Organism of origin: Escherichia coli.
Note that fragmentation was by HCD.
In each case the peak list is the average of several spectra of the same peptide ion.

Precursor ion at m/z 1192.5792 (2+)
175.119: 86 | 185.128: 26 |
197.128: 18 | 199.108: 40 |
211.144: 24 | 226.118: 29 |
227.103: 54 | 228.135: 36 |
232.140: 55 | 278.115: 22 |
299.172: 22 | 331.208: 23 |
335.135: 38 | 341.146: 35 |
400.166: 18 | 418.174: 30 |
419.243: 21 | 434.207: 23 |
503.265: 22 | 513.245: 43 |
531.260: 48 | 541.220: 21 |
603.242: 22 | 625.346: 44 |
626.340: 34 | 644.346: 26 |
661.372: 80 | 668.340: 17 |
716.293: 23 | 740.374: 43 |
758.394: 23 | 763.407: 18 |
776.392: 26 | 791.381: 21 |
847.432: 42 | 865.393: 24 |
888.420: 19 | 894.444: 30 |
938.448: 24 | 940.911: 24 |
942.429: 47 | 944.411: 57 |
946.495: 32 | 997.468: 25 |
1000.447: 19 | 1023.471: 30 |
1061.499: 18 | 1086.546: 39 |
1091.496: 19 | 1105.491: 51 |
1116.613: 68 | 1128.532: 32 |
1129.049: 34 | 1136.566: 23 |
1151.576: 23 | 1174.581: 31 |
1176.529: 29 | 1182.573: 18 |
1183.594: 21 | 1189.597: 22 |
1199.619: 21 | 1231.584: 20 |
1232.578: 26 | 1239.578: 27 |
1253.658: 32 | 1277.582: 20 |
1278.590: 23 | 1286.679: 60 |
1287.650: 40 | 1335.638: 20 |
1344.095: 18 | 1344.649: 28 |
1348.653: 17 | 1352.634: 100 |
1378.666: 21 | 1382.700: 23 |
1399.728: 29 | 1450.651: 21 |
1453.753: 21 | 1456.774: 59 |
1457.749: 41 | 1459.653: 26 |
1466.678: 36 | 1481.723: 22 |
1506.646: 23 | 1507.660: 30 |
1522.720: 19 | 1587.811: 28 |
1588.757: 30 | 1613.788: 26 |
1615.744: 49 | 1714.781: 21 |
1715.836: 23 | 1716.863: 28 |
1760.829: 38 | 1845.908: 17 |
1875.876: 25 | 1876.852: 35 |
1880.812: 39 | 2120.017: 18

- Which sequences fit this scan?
    GAPQNAEQ(+0.98)MGISLAEELLNNGAR	85%
  GAPQ(+0.98)NAEQMGISLAEELLNNGAR	5%
Same sequence; the site is what is uncertain.

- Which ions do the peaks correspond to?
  [(175.12, "y1"), (531.26, "y5"), (644.35, "y6"), (1086.55, "y10"), (1199.62, "y11"), (1286.68, "y12"), (1399.73, "y13"), (1456.77, "y14"), (1587.81, "y15"), (1716.86, "y16"), (1845.91, "y17"), (1128.53, "y21++"), (226.12, "b3"), (1382.70, "y13-NH3"), (1352.63, "b14-NH3"), (1183.59, "p-H2O++"), (1129.05, "y21++ M+1")]

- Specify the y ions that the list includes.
  y1, y5, y6, y10, y11, y12, y13, y14, y15, y16, y17 and y21.

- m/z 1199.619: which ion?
  The signal at m/z 1199.619 corresponds to y11, namely the last 11 residues (LAEELLNNGAR), charge 1+.

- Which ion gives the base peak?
  At m/z 1352.634: b14-NH3, corresponding to the first 14 residues (GAPQNAEQMGISLA), charge 1+ after loss of ammonia.

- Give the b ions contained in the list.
  b3.